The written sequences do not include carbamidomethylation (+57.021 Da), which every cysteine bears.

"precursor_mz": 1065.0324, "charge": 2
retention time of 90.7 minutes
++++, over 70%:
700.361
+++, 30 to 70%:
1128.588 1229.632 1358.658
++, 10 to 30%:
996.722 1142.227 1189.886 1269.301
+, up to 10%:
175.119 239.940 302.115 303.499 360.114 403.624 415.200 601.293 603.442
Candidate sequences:
1. GIPGM[Oxidation]LWETSLLDPEEGIR, very likely, 90%
Elemental formula: C94H149N23O31S
Monoisotopic mass: 2128.0511 Da
Backbone bonds with an ion: 4 of 18
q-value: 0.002
Source protein: Citrate synthase (CHLRE_12g514750v5, A8JHC9)
Taxon: Chlamydomonas reinhardtii
Precursor neutral mass: 2128.050 Da
Interpreted peaks: 700.361 (y6), 1229.632 (y11), 1128.588 (y10), 302.115 (PGM[Oxidation] internal), 415.200 (IPGM[Oxidation] internal), 175.119 (y1)

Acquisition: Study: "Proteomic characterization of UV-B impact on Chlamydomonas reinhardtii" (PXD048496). Taxon: Chlamydomonas reinhardtii. Recorded for this sample: material: cells, membrane-enriched pellet; treatment: control (UV-B blocked); time: 16 h; medium: High Salt Medium. Peptides were generated by digestion with trypsin. The instrument used was Q Exactive HF.